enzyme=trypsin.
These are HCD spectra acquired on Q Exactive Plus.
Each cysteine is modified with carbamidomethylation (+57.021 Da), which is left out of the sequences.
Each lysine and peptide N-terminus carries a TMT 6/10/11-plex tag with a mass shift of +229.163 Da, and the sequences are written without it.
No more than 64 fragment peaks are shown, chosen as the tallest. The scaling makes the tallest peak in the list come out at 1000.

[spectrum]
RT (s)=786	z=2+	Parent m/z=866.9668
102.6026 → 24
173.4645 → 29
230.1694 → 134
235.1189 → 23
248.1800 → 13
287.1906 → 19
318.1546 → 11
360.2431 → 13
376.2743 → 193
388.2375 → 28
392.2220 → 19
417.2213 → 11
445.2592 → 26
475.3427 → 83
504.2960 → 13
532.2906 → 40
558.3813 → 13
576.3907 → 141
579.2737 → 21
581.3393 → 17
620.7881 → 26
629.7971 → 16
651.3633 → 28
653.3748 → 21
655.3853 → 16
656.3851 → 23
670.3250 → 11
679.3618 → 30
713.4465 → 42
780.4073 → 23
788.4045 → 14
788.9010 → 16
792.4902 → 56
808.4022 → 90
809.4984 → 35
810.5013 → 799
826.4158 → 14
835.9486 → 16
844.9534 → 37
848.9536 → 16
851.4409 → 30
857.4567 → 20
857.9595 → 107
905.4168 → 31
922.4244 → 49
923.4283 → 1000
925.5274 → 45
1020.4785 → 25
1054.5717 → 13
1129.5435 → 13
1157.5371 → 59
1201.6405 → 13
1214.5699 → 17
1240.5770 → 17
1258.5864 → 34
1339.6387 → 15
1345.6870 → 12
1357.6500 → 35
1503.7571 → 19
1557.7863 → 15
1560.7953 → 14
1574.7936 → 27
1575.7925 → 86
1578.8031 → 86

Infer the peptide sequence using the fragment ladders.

The neutral mass of the precursor (m/z 866.9668, 2+) is 1731.919 Da.

y ions: C-terminus first, starting mass water plus a proton (19.018):
y1 376.2743: +357.2565 = K(+229.16)
y2 475.3427: +99.0684 = V
y3 576.3907: +101.0480 = T
y4 713.4465: +137.0558 = H
y5 810.5013: +97.0548 = P
y6 925.5274: +115.0261 = D
y7 1054.5717: +129.0443 = E
y8 1201.6405: +147.0688 = F
y10 1345.6870: +144.0465 = a gap, perhaps G + S
From the final y ion to the whole peptide (MH+): 387.24 = a gap, perhaps A + S, or G + T, after taking off the terminal +229.16

Starting from a proton (1.007), the b series reads from the N-terminus:
b1 287.1906: +286.1833 = G with the terminal +229.16
b2 388.2375: +101.0469 = T
b3 445.2592: +57.0217 = G
b4 532.2906: +87.0314 = S
b5 679.3618: +147.0712 = F
b6 808.4022: +129.0404 = E
b7 923.4283: +115.0261 = D
b8 1020.4785: +97.0502 = P
b9 1157.5371: +137.0586 = H
b10 1258.5864: +101.0493 = T
b11 1357.6500: +99.0636 = V
MH+ minus water minus the last b ion: 357.27 = K(+229.16)

The matched peptide is GTGSFEDPHTVK, calculated mass 1731.920 Da.

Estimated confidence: secure
Peak assignments:
230.1694  whole tag
235.1189  internal PH
287.1906  b1
360.2431  a2
376.2743  y1
388.2375  b2
445.2592  b3
475.3427  y2
504.2960  a4
532.2906  b4
558.3813  y3-18
576.3907  y3
579.2737  b9^2
620.7881  b10-18^2
629.7971  b10^2
651.3633  a5
670.3250  b11-18^2
679.3618  b5
713.4465  y4
780.4073  a6
792.4902  y5-18
808.4022  b6
810.5013  y5
857.9595  parent-18^2
905.4168  b7-18
923.4283  b7
925.5274  y6
1020.4785  b8
1054.5717  y7
1129.5435  a9
1157.5371  b9
1201.6405  y8
1240.5770  b10-18
1258.5864  b10
1339.6387  b11-18
1345.6870  y10
1357.6500  b11